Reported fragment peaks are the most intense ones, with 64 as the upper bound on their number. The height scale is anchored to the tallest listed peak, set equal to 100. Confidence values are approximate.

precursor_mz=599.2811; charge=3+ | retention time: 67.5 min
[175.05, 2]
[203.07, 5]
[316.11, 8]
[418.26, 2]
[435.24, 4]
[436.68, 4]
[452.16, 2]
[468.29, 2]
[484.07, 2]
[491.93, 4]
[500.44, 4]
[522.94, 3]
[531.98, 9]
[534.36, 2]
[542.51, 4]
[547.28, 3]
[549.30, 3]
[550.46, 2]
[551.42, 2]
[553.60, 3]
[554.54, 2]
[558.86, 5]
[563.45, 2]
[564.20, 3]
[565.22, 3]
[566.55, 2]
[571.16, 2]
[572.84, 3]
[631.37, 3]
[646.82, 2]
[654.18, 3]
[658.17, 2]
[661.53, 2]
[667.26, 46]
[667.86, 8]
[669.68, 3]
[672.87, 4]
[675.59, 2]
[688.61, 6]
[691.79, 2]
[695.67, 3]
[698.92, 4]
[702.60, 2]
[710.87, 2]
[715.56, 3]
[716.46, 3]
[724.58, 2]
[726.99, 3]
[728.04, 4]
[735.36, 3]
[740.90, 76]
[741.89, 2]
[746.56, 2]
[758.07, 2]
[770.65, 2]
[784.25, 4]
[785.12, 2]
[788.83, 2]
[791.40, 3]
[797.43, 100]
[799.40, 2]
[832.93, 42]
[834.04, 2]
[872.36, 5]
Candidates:
* MALFFWQHGEEAMAK (0.99)
Precursor error: -0.4 ppm
Bond coverage: 7 of 14
Fragment annotation:
- 797.43: y13²⁺
- 740.90: y12²⁺
- 667.26: y11²⁺
- 832.93: y14²⁺
- 316.11: b3
- 872.36: y8
- 203.07: b2
- 735.36: y7
- 549.30: y5

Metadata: The study covers Mus musculus and Rattus norvegicus. Experimental condition: material: brain membrane fraction; treatment: affinity purification with anti-NRX1A; method: Orbitrap Elite, CID top10. Protein cleavage by trypsin. Dissociation method: CID. Fragment tolerance: 0.5 m/z.